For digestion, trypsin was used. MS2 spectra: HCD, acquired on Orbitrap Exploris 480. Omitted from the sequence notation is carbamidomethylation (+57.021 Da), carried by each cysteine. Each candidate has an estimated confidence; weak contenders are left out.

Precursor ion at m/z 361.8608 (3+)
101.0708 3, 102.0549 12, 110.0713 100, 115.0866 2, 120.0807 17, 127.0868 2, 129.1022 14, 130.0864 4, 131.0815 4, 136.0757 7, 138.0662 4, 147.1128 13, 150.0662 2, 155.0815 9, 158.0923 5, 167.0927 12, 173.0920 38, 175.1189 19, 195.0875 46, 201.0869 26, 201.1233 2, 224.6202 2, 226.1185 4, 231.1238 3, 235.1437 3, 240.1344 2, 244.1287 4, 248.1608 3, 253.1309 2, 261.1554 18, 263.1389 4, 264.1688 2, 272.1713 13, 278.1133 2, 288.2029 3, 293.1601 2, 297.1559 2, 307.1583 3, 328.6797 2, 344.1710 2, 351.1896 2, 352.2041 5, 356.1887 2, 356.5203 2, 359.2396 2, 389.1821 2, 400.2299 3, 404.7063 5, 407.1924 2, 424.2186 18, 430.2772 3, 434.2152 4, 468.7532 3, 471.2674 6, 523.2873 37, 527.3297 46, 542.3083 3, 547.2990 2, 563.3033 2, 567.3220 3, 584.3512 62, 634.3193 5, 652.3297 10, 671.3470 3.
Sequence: FKHEAAQPR
Reliability: 99%
Other possibilities: none
Elemental formula: C48H74N16O13 | Calculated mass: 1082.5621 Da | Precursor mass error: -1.4 ppm | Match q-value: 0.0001 | Order not fixed by the main ion series: none
Ions assigned:
y1+	175.1189
y2+	272.1713
y3+	400.2299
y4+	471.2674
y5+	542.3083
y6+	671.3470
y7++	404.7063
y8++	468.7532
b5++	307.1583
y1-NH3+	158.0923
parent-NH3+++	356.1887
internal AQP	297.1559
imm(Q)	101.0708
imm(E)	102.0549
imm(H)	110.0713
imm(F)	120.0807